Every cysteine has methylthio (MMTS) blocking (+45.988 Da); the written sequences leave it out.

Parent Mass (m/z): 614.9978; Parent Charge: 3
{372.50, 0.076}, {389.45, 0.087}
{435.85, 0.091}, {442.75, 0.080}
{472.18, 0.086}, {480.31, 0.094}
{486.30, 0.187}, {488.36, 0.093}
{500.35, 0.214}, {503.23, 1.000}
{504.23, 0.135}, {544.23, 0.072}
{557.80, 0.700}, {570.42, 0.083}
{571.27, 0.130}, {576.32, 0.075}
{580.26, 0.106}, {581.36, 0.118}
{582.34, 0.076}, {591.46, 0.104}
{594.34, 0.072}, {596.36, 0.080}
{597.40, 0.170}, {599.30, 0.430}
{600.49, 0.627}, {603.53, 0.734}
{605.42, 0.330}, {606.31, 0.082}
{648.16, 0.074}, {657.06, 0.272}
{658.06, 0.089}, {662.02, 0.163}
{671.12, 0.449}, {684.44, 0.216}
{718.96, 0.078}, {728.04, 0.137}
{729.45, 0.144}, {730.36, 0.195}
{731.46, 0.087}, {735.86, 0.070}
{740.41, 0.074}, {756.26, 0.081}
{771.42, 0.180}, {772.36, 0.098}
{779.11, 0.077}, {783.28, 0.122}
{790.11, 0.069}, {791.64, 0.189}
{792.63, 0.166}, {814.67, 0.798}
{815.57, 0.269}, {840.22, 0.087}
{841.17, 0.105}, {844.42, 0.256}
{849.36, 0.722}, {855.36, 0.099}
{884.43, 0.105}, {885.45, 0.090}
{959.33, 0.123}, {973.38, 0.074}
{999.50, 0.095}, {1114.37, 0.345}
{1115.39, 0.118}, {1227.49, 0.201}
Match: VDKIDLSLDDIINQNK [high]
PTMs: none; Chemical formula: C79H135N21O29; Monoisotopic mass: 1841.9735 Da; Explained intensity: 55%; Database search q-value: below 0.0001; Organism: Bemisia tabaci; Measured neutral mass: 1841.972 Da; Order taken from the database: V1-D2, K3-D5, Q14-N15
Interpreted peaks:
ion	m/z
b8^2	442.75
y8^2	480.31
b9^2	500.35
y4	503.23
y4 isotope	504.23
b10^2	557.80
b5	571.27
y10^2	580.26
y5-NH3	599.30
b11-H2O^2	605.42
b12-H2O^2	662.02
b12^2	671.12
b6	684.44
b13-H2O^2	718.96
b13^2	728.04
y6	729.45
b7	771.42
b7 isotope	772.36
y14^2	814.67
y7	844.42
b15^2	849.36
b8	884.43
y8	959.33
b9	999.50
b11	1227.49

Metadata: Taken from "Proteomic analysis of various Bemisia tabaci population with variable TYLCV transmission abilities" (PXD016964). The origin of the sample is Bemisia tabaci. The sample: material: whole adult insects; medium: cotton seedlings. Cleavage enzyme: trypsin. Measurements were performed with LTQ Orbitrap Velos as the instrument. Expect fragment mass errors of up to 0.5 m/z.